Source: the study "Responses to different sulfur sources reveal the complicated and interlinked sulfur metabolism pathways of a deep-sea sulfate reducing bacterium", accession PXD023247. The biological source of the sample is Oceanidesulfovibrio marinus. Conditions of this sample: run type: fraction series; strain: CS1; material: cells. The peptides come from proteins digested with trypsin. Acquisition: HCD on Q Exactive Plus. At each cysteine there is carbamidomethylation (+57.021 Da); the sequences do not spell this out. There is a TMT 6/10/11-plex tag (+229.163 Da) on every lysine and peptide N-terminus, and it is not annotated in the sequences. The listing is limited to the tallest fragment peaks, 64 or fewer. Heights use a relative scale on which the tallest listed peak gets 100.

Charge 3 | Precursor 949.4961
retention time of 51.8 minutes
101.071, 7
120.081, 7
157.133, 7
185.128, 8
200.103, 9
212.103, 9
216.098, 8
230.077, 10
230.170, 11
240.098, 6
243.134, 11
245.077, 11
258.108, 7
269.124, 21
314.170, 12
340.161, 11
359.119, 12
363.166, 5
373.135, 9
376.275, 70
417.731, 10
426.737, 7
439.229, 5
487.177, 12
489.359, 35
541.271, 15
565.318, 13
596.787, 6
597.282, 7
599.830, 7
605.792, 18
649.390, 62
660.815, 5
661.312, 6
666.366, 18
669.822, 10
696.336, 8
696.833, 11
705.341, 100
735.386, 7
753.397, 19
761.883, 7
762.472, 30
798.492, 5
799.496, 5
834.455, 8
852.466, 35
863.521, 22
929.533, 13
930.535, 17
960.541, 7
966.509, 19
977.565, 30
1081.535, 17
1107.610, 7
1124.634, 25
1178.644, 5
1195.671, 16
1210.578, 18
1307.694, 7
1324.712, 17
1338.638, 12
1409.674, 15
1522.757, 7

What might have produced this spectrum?
ATYTSVNDEQAIEAFNTLCLK
Estimated confidence: secure, 99%

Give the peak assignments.
y1: 376.275
y3: 649.390
y2: 489.359
b6: 852.466
y4: 762.472
y6: 977.565
y7: 1124.634
y5: 863.521
b5: 753.397
b7: 966.509
b9: 1210.578
b4: 666.366
y9: 1324.712
b8: 1081.535
y8: 1195.671
b11: 1409.674
b3: 565.318
int(NDE): 359.119
int(AIE): 314.170
b10: 1338.638
int(NDEQ): 487.177
int(DE): 245.077
whole tag: 230.170
int(IE): 243.134
int(ND): 230.077
int(DEQ): 373.135
int(QA): 200.103
int(AI): 185.128
int(NT): 216.098
b6-H2O: 834.455
Q immonium: 101.071
y6-NH3: 960.541
y7-NH3: 1107.610
F immonium: 120.081
b5-H2O: 735.386
y9-NH3: 1307.694
b12: 1522.757
int(AI-CO): 157.133
int(EQ): 258.108
int(EQ-H2O): 240.098
int(FNT): 363.166
y8-NH3: 1178.644

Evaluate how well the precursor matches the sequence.
+3.2 ppm, based on a calculated m/z of 949.4931.